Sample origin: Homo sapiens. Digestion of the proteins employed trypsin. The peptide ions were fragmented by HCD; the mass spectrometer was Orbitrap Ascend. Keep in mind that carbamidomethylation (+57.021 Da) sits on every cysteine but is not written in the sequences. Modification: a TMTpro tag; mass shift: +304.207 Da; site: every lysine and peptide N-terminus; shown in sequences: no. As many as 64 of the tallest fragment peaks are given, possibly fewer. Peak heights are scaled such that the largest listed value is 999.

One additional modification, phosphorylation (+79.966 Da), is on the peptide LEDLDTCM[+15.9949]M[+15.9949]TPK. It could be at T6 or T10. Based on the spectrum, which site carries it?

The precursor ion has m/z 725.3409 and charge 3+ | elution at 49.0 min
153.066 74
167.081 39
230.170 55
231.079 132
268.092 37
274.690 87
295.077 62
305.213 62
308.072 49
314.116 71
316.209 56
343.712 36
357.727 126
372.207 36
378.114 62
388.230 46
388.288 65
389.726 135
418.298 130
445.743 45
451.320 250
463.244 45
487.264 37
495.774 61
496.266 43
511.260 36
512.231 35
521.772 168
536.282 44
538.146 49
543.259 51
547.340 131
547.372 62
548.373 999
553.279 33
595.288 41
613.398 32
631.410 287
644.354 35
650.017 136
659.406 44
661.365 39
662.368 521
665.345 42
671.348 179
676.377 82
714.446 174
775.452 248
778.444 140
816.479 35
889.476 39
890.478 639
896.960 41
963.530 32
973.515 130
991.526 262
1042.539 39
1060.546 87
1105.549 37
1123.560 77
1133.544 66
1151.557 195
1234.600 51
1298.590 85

Site = T10; peptide = LEDLDTCM[+15.9949]M[+15.9949]T[+79.9663]PK. The observation of b6 at 991.526, b7 at 1151.557 and b8 at 1298.590 is consistent with T10 and inconsistent with T6.

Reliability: 0.99
Annotation:
y1 +K	451.320
y2 +P	548.373
y2^2	274.690
y5^2 +M[+15.9949]M[+15.9949]T[+79.9663]	512.231
b1 +L	418.298
b2 +E	547.340
b3 +D	662.368
b4 +L	775.452
b5 +D	890.478
b6 +T	991.526
b7 +C	1151.557
b8 +M[+15.9949]	1298.590
y3-H3PO4	631.410
y3-H3PO4^2	316.209
y4-H3PO4	778.444
y4-H3PO4^2	389.726
y5-H3PO4^2	463.244
y6-H3PO4^2	543.259
b3-H2O	644.354
b6-H2O	973.515
b7-H2O	1133.544
b8-CH4SO	1234.600
a6	963.530
a7	1123.560
int. M[+15.9949]M[+15.9949]	295.077
int. CM[+15.9949]	308.072
tag ion	305.213